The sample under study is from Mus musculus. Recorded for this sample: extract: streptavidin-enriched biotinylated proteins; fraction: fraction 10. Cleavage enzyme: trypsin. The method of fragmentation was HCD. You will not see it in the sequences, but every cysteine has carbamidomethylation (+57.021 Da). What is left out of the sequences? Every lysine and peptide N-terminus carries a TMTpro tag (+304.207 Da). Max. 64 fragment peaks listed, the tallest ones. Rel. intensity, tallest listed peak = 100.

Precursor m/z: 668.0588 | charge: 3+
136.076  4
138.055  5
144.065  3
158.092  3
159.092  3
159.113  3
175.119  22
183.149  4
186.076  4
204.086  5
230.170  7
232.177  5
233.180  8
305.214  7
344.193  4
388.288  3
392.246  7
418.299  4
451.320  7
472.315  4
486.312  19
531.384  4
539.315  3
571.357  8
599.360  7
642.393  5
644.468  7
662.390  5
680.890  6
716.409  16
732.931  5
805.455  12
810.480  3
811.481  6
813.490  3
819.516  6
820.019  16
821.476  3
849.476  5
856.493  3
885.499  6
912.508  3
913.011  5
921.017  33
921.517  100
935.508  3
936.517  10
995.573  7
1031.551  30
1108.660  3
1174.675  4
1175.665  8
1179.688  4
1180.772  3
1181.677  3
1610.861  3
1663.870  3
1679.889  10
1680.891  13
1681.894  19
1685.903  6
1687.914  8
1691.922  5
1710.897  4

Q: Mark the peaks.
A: 175.12 [y1], 571.36 [y5], 642.39 [y6], 805.46 [y7], 1031.55 [y9], 392.25 [b1], 539.32 [b2], 486.31 [b3^2+], 599.36 [b5^2+], 680.89 [b6^2+], 716.41 [b7^2+], 821.48 [b9^2+], 158.09 [y1-NH3], 344.19 [y3-NH3], 136.08 [imm(Y)], 305.21 [whole tag]

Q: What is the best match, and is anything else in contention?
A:
1. SFKPEYAPISVR (99%)

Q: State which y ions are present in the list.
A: y1, y5, y6, y7 and y9.

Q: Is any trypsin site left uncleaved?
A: Missed cleavages: none.

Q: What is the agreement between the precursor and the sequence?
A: We calculate m/z 668.0588, so the error is +0.1 ppm.

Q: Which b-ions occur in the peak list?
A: b1, b2, b3, b5, b6, b7 and b9.